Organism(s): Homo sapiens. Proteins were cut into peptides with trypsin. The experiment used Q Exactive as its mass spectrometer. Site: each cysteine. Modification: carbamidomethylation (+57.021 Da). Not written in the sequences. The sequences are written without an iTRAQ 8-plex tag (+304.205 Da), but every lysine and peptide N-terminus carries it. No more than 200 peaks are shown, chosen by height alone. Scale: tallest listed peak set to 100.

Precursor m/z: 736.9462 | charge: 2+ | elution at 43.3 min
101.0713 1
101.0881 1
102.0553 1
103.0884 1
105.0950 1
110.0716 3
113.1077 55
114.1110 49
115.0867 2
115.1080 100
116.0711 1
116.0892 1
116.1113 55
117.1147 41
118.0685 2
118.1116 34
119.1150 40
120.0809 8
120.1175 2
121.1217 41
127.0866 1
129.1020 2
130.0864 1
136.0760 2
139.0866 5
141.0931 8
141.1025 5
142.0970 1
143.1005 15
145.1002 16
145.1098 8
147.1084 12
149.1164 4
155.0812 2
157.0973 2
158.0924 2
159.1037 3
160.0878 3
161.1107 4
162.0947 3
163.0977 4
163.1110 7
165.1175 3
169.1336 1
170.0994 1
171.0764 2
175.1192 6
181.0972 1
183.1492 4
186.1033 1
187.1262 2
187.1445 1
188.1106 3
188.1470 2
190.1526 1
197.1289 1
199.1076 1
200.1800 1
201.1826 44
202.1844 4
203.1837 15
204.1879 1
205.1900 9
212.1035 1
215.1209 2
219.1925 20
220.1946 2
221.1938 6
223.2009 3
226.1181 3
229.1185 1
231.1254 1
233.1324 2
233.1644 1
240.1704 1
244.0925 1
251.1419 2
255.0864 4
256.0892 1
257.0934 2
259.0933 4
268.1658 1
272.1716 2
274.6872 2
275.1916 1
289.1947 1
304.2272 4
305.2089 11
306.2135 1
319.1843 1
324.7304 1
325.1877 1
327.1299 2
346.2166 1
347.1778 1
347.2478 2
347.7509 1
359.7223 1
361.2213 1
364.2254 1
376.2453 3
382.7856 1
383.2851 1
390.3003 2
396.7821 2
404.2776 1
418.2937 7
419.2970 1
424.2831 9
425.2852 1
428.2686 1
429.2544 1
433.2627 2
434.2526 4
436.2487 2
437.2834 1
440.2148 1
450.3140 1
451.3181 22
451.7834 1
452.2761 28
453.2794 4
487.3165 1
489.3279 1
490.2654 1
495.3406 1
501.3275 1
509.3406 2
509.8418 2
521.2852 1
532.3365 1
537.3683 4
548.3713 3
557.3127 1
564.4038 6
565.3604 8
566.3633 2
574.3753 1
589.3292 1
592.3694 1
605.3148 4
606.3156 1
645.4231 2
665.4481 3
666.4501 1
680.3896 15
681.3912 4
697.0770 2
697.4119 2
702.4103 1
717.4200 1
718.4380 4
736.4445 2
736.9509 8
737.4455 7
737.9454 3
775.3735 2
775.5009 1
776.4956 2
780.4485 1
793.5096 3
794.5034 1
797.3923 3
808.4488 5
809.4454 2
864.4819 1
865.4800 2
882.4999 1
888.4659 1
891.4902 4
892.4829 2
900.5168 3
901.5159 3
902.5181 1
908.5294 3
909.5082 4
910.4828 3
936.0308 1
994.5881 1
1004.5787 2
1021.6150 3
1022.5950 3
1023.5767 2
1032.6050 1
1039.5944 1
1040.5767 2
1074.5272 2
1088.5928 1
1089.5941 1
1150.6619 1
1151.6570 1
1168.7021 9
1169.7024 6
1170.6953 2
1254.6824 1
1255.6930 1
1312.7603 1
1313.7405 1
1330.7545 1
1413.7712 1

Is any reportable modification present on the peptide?
No, nothing to report.

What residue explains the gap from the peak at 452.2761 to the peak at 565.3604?
Subtraction gives 113.0843, which matches the residue mass of leucine or isoleucine (L/I) (113.0841).

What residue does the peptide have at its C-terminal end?
It is lysine (K).

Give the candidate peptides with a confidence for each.
FIDQTLK, probability 0.99

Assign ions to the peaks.
115.1080 reporter ion, 113.1077 reporter ion, 116.1113 reporter ion, 114.1110 reporter ion, 117.1147 reporter ion, 121.1217 reporter ion, 119.1150 reporter ion, 118.1116 reporter ion, 452.2761 b_1, 451.3181 y_1, 680.3896 b_3, 424.2831 a_1, 565.3604 b_2, 736.9509 p^2+, 564.4038 y_2, 808.4488 b_4, 453.2794 b_1 13C, 681.3912 b_3 13C, 891.4902 b_5-H2O, 909.5082 b_5, 537.3683 a_2, 908.5294 y_5, 665.4481 y_3, 1022.5950 b_6, 793.5096 y_4, 1021.6150 y_6, 776.4956 y_4-NH3, 120.1175 reporter ion, 1004.5787 b_6-H2O, 566.3633 b_2 13C, 809.4454 b_4 13C, 101.0713 imm(Q), 425.2852 a_1 13C, 666.4501 y_3 13C, 780.4485 a_4, 775.5009 y_4-H2O, 994.5881 a_6

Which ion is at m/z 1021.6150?
m/z 1021.6150 is assigned as y_6, that is, the last 6 residues (IDQTLK), charge 1+.